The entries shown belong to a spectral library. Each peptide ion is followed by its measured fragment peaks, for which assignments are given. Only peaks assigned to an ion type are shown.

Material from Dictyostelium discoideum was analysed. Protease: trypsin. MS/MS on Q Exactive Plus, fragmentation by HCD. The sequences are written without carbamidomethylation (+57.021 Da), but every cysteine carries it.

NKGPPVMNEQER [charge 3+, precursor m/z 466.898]
m/z 158.092: 22 <y1-NH3>
m/z 175.119: 65 <y1>
m/z 197.128: 12 <PV internal>
m/z 226.119: 10 <b2-NH3>
m/z 243.145: 12 <b2>
m/z 247.640: 69 <b5(2+)>
m/z 252.135: 14 <GPP internal>
m/z 283.177: 25 <KGP internal>
m/z 300.165: 14 <b3>
m/z 338.157: 10 <y5(2+)>
m/z 397.219: 80 <b4>
m/z 403.676: 13 <y6(2+)>
m/z 432.222: 18 <y3>
m/z 593.341: 100 <b6>
m/z 658.282: 51 <y5-NH3>
m/z 675.307: 97 <y5>
m/z 789.322: 20 <y6-NH3>
m/z 806.344: 75 <y6>
How sure: 0.99

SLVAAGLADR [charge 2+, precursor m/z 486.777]
m/z 143.118: 18 <VA-CO internal>
m/z 158.092: 6 <y1-NH3>
m/z 171.113: 19 <VA internal>
m/z 173.129: 95 <a2>
m/z 175.119: 39 <y1>
m/z 200.103: 5 <AAG internal>
m/z 201.123: 82 <b2>
m/z 242.149: 9 <VAA internal>
m/z 273.120: 6 <y2-NH3>
m/z 282.181: 2 <b3-H2O>
m/z 290.146: 3 <y2>
m/z 300.192: 32 <b3>
m/z 313.187: 2 <AAGL internal>
m/z 344.156: 4 <y3-NH3>
m/z 353.218: 4 <b4-H2O>
m/z 361.183: 14 <y3>
m/z 371.230: 11 <b4>
m/z 386.719: 12 <y8(2+)>
m/z 414.271: 2 <a5>
m/z 424.258: 2 <b5-H2O>
m/z 442.266: 7 <b5>
m/z 474.269: 7 <y4>
m/z 499.290: 1 <b6>
m/z 531.289: 51 <y5>
m/z 602.326: 58 <y6>
m/z 673.363: 100 <y7>
m/z 772.431: 53 <y8>
How sure: 0.99

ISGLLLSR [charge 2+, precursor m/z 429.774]
m/z 158.092: 6 <y1-NH3>
m/z 173.128: 36 <a2>
m/z 175.119: 50 <y1>
m/z 201.124: 56 <b2>
m/z 240.134: 6 <b3-H2O>
m/z 258.145: 18 <b3>
m/z 262.150: 7 <y2>
m/z 343.236: 7 <a4>
m/z 371.231: 18 <b4>
m/z 375.236: 29 <y3>
m/z 420.767: 6 <precursor-H2O(2+)>
m/z 488.319: 35 <y4>
m/z 658.425: 84 <y6>
m/z 745.457: 100 <y7>
How sure: 0.99

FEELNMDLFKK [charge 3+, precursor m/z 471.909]
m/z 129.102: 100 <y1-H2O>
m/z 130.086: 33 <y1-NH3>
m/z 147.113: 65 <y1>
m/z 249.123: 91 <a2>
m/z 257.196: 7 <y2-H2O>
m/z 275.207: 24 <y2>
m/z 277.118: 70 <b2>
m/z 361.116: 11 <NMD internal>
m/z 406.155: 15 <b3>
m/z 422.276: 24 <y3>
m/z 448.239: 9 <y7(2+)>
m/z 465.908: 12 <precursor-H2O(3+)>
m/z 504.780: 15 <y8(2+)>
m/z 535.360: 24 <y4>
m/z 560.299: 32 <y9-H2O(2+)>
m/z 569.302: 85 <y9(2+)>
m/z 624.817: 13 <y10-H2O(2+)>
m/z 633.283: 7 <b5>
m/z 633.825: 42 <y10(2+)>
m/z 650.390: 28 <y5>
m/z 781.430: 16 <y6>
m/z 878.452: 8 <y7-NH3>
m/z 895.463: 15 <y7>
How sure: 0.99

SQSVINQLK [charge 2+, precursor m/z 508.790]
m/z 129.102: 59 <y1-H2O>
m/z 130.087: 26 <y1-NH3>
m/z 147.113: 30 <y1>
m/z 159.113: 6 <SV-CO internal>
m/z 169.097: 13 <SV-H2O internal>
m/z 185.165: 7 <VI-CO internal>
m/z 187.108: 7 <SV internal>
m/z 198.087: 7 <b2-H2O>
m/z 199.072: 20 <b2-NH3>
m/z 213.160: 6 <VI internal>
m/z 216.098: 78 <b2>
m/z 228.134: 5 <IN internal>
m/z 242.186: 6 <y2-H2O>
m/z 243.109: 14 <NQ internal>
m/z 260.199: 6 <y2>
m/z 285.119: 8 <b3-H2O>
m/z 303.132: 6 <b3>
m/z 356.192: 17 <INQ internal>
m/z 371.231: 6 <y3-NH3>
m/z 384.190: 12 <b4-H2O>
m/z 388.258: 5 <y3>
m/z 485.274: 6 <y4-NH3>
m/z 499.790: 22 <precursor-H2O(2+)>
m/z 500.283: 17 <precursor-NH3(2+)>
m/z 502.297: 26 <y4>
m/z 615.384: 34 <y5>
m/z 714.453: 16 <y6>
m/z 801.482: 100 <y7>
How sure: 0.99

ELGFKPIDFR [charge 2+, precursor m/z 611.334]
m/z 158.092: 5 <y1-NH3>
m/z 175.120: 16 <y1>
m/z 215.139: 24 <a2>
m/z 225.123: 15 <b2-H2O>
m/z 243.135: 7 <b2>
m/z 300.156: 7 <b3>
m/z 305.161: 5 <y2-NH3>
m/z 322.187: 100 <y2>
m/z 326.171: 7 <PID internal>
m/z 437.216: 2 <y3>
m/z 454.270: 3 <KPID internal>
m/z 490.271: 2 <y8(2+)>
m/z 546.814: 4 <y9(2+)>
m/z 602.331: 14 <precursor-H2O(2+)>
m/z 647.352: 42 <y5>
m/z 775.452: 8 <y6>
m/z 900.477: 17 <b8>
m/z 979.535: 7 <y8>
How sure: 0.99